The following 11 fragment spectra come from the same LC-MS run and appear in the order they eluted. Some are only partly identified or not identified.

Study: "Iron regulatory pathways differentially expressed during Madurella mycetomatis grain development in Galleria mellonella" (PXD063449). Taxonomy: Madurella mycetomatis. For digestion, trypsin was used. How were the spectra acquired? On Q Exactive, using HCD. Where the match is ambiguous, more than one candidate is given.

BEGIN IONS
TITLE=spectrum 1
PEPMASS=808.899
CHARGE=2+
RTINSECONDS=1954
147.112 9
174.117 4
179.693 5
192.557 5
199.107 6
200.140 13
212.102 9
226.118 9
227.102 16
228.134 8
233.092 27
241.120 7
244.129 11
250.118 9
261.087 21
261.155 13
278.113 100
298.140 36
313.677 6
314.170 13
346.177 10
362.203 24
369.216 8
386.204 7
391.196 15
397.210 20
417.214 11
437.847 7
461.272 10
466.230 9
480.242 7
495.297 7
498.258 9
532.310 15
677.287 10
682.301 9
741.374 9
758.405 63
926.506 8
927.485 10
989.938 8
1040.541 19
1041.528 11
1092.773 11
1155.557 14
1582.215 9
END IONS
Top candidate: YNLAN(+0.98)GGPAPEAVTNK (fairly high)
Chemical formula: C70H109N19O25
Ion assignments: y1 at 147.11 | int. PE-CO at 199.11 | int. NL-CO at 200.14 | int. GGP at 212.10 | int. GPA at 226.12 | int. PE at 227.10 | int. NL at 228.13 | y2-NH3 at 244.13 | a2 at 250.12 | b2-NH3 at 261.09 | y2 at 261.16 | b2 at 278.11 | int. APE at 298.14 | y3 at 362.20 | int. AVTN at 386.20 | b3 at 391.20 | int. PEAV at 397.21 | y4 at 461.27 | int. PAPEA at 466.23 | int. PEAVT at 498.26 | y5 at 532.31 | y7-NH3 at 741.37 | y7 at 758.41 | y9 at 926.51 | y11 at 1040.54 | y12 at 1155.56

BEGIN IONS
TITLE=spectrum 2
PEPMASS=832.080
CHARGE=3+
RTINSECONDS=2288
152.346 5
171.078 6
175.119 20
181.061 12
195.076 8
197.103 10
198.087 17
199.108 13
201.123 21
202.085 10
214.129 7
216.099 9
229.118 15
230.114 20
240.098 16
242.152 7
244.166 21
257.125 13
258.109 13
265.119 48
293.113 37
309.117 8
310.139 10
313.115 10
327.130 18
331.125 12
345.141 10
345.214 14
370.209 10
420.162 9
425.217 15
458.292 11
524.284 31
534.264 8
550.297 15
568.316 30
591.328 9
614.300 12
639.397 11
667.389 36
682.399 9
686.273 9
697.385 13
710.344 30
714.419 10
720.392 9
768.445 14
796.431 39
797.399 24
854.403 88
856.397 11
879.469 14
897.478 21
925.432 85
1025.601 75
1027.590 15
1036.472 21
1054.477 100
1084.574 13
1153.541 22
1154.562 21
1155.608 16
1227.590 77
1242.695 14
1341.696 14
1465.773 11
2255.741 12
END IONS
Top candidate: GRPGTVVETQSDLVEAGSGEVYSR selected as M+1 (high)
Chemical formula: C104H169N31O40
Ion assignments: y1 at 175.12 | b2-NH3 at 197.10 | int. QS-H2O at 198.09 | int. TV at 201.12 | b2 at 214.13 | int. QS at 216.10 | int. VE at 229.12 | int. TQ at 230.11 | int. EAG-H2O at 240.10 | int. EAG at 258.11 | int. QSD-H2O at 313.12 | int. QSD at 331.13 | int. EAGS at 345.14 | y3 at 425.22 | y4 at 524.28 | b6 at 568.32 | b12++ at 614.30 | a7 at 639.40 | b7 at 667.39 | y6 at 710.34 | b14++ at 720.39 | b8 at 796.43 | y8 at 854.40 | b9-H2O at 879.47 | b9 at 897.48 | y9 at 925.43 | y10-H2O at 1036.47 | y10 at 1054.48 | y11 at 1153.54 | b12 at 1227.59

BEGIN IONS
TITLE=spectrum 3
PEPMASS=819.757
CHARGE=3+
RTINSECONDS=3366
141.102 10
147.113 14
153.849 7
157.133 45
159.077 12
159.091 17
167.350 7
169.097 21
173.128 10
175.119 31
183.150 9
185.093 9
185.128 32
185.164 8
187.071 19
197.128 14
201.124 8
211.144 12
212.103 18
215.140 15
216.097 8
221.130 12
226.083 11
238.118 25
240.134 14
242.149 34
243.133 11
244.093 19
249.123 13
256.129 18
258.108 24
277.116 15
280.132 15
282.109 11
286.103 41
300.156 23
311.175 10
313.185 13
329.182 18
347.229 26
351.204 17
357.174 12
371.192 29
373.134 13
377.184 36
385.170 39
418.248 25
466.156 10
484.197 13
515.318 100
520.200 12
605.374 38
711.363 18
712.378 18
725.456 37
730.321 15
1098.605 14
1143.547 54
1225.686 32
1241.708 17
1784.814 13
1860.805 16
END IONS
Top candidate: LAGEIEFENEVKENEPLPASIK selected as M+1 (fairly high)
Chemical formula: C109H174N26O38
Ion assignments: y1 at 147.11 | a2 at 157.13 | b2 at 185.13 | y4-NH3++ at 201.12 | int. PAS-H2O at 238.12 | b3 at 242.15 | int. PAS at 256.13 | int. AGE at 258.11 | int. GEI at 300.16 | y3 at 347.23 | b4 at 371.19 | int. ENE at 373.13 | y5 at 515.32 | int. EFEN at 520.20 | y7 at 725.46 | y11 at 1225.69

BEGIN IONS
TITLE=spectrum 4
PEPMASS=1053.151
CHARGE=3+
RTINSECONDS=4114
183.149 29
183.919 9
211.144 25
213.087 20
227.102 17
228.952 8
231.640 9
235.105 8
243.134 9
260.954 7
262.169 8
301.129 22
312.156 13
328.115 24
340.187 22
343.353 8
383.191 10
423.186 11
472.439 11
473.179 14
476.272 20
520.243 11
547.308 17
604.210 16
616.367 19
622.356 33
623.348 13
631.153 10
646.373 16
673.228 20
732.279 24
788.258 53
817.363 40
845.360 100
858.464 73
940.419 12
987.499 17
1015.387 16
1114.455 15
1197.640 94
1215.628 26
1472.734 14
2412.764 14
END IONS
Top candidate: YHGDMAGIPDDSEEDLNVPLEPDVASLEK selected as M+2 (fairly high)
Chemical formula: C135H207N33O52S
Ion assignments: int. IP-CO at 183.15 | int. IP at 211.14 | int. PD at 213.09 | int. EP at 227.10 | int. LE at 243.13 | b2 at 301.13 | int. PDV at 312.16 | int. PDD at 328.12 | int. PLE at 340.19 | int. GIPD at 383.19 | b8++ at 423.19 | b4 at 473.18 | y4 at 476.27 | y5 at 547.31 | b5 at 604.21 | y6 at 646.37 | int. PDDSEE at 673.23 | b7 at 732.28 | a8 at 817.36 | b8 at 845.36 | y8 at 858.46 | y9 at 987.50 | y11 at 1197.64

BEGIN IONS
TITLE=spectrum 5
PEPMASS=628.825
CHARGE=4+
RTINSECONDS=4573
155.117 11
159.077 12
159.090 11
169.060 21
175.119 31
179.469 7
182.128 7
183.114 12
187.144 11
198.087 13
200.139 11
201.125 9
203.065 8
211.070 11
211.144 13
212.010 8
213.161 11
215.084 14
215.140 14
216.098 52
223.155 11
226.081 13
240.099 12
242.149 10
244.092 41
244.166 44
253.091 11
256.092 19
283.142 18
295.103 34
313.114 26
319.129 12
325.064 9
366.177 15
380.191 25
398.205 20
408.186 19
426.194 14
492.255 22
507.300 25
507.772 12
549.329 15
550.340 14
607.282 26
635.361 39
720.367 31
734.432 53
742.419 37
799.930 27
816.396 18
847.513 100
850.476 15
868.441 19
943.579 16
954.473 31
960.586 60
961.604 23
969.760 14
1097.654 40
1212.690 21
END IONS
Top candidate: EGGSIN(+0.98)QQVDSALDHLLVQFGKR (low); or EGGSINQ(+0.98)QVDSALDHLLVQFGKR (very low); or EGGSINQQ(+0.98)VDSALDHLLVQFGKR (very low)
Ion assignments for the first candidate: a2 at 159.08 | b2-H2O at 169.06 | y1 at 175.12 | int. SI-H2O at 183.11 | int. SI at 201.13 | int. DS at 203.07 | int. LV at 213.16 | a3 at 216.10 | b3-H2O at 226.08 | b3 at 244.09 | int. DH at 253.09 | b4-H2O at 313.11 | int. LDH at 366.18 | b5-H2O at 426.19 | y4 at 507.30 | y9++ at 549.33 | y5 at 635.36 | y6 at 734.43 | y13++ at 742.42 | y14++ at 799.93 | y7 at 847.51 | y8-NH3 at 943.58 | y8 at 960.59 | y9 at 1097.65 | y10 at 1212.69

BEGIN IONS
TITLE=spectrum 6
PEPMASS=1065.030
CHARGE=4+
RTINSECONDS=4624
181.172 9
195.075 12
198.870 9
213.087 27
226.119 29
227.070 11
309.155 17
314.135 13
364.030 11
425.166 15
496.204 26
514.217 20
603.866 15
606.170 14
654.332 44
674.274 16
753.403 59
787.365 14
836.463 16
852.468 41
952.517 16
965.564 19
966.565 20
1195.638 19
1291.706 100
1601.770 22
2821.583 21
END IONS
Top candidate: ETETAYELQGELPGIERDNLTIEFTDPQTLVVGGHVER selected as M+1 (low)
Ion assignments: b2-H2O at 213.09 | int. PQ at 226.12 | int. TDP at 314.14 | b5-H2O at 514.22 | y6 at 654.33 | y7 at 753.40 | y8 at 852.47 | y9 at 965.56 | y9 isotope at 966.57 | y12 at 1291.71

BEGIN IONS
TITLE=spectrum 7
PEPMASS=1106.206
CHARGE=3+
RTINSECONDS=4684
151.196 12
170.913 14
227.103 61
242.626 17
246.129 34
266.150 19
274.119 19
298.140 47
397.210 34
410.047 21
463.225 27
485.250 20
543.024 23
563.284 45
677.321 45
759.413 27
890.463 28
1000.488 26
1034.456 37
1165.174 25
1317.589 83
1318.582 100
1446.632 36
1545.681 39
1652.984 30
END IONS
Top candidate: C(+57.02)LPAPEITNIPPAPEAVVEPADLEDVDNSSR selected as M+1 (low)
Ion assignments: a2 at 246.13 | int. PAP at 266.15 | b2 at 274.12 | int. APE at 298.14 | int. PEAV at 397.21 | y4 at 463.23 | int. PPAPEA at 563.28 | y6 at 677.32 | y12 at 1317.59 | y12 isotope at 1318.58 | y13 at 1446.63 | y14 at 1545.68

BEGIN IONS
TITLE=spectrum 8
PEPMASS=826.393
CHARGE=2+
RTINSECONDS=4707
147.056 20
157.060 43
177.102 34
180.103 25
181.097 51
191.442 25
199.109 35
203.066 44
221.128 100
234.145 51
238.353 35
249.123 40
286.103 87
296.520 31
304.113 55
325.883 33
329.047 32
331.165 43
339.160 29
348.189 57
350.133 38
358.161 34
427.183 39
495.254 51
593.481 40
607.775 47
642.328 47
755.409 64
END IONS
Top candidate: SDTFEDSLLFFNSK selected as M+2 (high)
Chemical formula: C75H108N16O26
Ion assignments: b2 at 203.07 | int. TF-CO at 221.13 | y2 at 234.15 | int. TF at 249.12 | b3-H2O at 286.10 | b3 at 304.11 | y3-NH3 at 331.17 | y3 at 348.19 | y4 at 495.25 | y5 at 642.33 | y6 at 755.41

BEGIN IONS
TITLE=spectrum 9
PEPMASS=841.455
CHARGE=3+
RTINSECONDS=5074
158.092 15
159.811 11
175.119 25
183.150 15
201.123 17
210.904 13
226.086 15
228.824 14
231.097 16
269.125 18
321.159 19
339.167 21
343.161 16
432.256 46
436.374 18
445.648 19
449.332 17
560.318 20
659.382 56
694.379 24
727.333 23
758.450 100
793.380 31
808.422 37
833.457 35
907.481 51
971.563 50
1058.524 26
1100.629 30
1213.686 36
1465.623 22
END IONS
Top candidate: TEGQTIDIPPGSILENVVVQGSLR (fairly high)
Chemical formula: C109H184N30O38
Ion assignments: y1-NH3 at 158.09 | y1 at 175.12 | int. SI at 201.12 | b2 at 231.10 | int. PPGS at 339.17 | int. ENV at 343.16 | y4 at 432.26 | y5 at 560.32 | y6 at 659.38 | y7 at 758.45 | y9 at 971.56 | y11 at 1213.69

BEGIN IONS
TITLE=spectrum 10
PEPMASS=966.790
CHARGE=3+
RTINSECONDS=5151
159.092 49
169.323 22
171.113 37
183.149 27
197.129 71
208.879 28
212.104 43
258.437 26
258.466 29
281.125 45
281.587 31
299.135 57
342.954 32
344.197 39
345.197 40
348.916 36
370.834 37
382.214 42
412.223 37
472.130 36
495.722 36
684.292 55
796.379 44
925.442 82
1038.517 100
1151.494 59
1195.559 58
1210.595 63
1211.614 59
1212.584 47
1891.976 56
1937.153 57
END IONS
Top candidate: C(+57.02)PTDLHPMAQFSMAVTALEQTSSFAR selected as M+2 (low)
Ion assignments: b12-H2O++ at 684.29 | y7 at 796.38 | y8 at 925.44 | y9 at 1038.52 | b10 at 1151.49 | y11 at 1210.60

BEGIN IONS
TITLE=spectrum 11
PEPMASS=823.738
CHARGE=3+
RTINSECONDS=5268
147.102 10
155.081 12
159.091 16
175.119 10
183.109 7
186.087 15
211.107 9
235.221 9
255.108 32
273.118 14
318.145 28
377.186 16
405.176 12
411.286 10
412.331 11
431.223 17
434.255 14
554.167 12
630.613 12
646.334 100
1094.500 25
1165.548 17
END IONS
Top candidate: ANSVSPGYILTSIADFADPDMKR selected as M+1 (fairly high)
Chemical formula: C108H170N28O36S
Ion assignments: int. PG at 155.08 | y1 at 175.12 | b2 at 186.09 | b3-H2O at 255.11 | b3 at 273.12 | int. PGY at 318.15 | int. SPGY at 405.18 | y3 at 434.26 | y5 at 646.33 | y9 at 1094.50